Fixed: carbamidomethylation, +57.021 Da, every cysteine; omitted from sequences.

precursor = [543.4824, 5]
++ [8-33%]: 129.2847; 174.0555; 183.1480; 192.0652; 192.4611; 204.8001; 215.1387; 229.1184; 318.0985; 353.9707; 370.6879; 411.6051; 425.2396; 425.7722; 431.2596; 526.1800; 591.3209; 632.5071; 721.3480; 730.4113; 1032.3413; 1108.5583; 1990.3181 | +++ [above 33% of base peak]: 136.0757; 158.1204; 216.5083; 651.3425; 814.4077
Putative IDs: {"IDSIPHLNNSTPLVDPSVYGYGVQK": 0.60}
Precursor neutral mass: 2712.376 Da
Marked peaks:
136.0757,immonium Y
229.1184,b2+
425.2396,int PLVD
431.2596,y4+
651.3425,y6+
814.4077,y7+

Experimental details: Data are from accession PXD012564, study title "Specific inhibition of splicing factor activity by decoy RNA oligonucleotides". The specimen is from Homo sapiens. Recorded for this sample: strain: HEK293; material: nuclear extract; extract: biotinylated RNA oligonucleotide pull-down. The sample was digested using trypsin. The instrument in this experiment was Q Exactive. Where isotope peaks gave a fragment's charge, it was converted to its singly charged m/z.